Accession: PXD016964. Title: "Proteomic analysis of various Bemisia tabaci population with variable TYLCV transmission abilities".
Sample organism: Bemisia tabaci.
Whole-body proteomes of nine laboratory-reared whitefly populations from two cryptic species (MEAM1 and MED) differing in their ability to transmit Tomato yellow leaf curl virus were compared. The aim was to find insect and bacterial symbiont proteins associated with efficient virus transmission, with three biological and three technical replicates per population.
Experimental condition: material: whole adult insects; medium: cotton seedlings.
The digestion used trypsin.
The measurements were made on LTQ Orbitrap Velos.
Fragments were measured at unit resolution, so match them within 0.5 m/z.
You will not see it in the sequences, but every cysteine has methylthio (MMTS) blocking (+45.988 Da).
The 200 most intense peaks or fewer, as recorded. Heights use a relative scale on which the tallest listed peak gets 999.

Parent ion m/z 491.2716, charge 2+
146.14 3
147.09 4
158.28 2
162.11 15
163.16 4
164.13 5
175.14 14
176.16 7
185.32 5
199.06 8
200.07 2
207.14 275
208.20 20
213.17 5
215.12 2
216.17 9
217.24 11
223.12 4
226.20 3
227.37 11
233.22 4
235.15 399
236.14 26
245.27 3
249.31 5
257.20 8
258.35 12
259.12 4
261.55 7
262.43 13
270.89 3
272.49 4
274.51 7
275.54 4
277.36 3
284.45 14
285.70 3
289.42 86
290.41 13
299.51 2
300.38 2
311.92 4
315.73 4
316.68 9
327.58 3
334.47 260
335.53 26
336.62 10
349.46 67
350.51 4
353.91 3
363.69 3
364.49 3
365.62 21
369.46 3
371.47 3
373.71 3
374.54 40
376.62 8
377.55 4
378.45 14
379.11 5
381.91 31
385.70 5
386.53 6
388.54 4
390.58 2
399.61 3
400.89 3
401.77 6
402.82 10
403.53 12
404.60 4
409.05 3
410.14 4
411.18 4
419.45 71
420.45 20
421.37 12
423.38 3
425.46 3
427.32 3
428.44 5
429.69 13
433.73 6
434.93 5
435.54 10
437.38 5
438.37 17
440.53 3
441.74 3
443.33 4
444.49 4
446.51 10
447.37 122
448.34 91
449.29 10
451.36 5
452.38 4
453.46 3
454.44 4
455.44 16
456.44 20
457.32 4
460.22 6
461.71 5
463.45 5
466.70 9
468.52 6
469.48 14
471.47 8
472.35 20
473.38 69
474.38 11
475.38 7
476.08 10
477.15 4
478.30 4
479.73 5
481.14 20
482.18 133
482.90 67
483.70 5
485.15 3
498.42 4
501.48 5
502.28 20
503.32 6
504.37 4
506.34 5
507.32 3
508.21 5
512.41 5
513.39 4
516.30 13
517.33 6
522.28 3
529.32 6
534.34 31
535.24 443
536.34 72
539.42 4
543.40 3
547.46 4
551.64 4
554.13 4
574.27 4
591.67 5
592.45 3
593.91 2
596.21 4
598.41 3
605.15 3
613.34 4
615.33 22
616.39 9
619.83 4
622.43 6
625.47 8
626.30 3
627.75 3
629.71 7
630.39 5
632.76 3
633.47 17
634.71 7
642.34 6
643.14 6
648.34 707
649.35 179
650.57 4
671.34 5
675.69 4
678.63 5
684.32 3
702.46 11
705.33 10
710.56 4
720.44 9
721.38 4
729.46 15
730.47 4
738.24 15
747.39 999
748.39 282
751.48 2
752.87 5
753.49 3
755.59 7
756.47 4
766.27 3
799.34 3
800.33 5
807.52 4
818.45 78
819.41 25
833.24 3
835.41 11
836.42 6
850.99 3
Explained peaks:
y3	349.46
y5	535.24
y6	648.34
y7	747.39
y7 2+	374.54
b2	235.15
b3	334.47
b4	447.37
b5	534.34
b6-H2O	615.33
a2	207.14
a4	419.45
precursor-H2O 2+	482.18
y3 isotope	350.51
y5 isotope	536.34
b6-H2O isotope	616.39
y6 isotope	649.35
y7 isotope	748.39
Best match: YAVLSVSDK, 0.90
Mods: none | Elemental formula: C44H72N10O15 | Monoisotopic mass: 980.5179 Da | Mass error: +11.0 ppm | From protein: Bifunctional purine biosynthesis protein ATIC (BEMITA_LOCUS14135, A0A9P0APQ9) | Protein positions: 7-15 | Neutral mass: 980.529 Da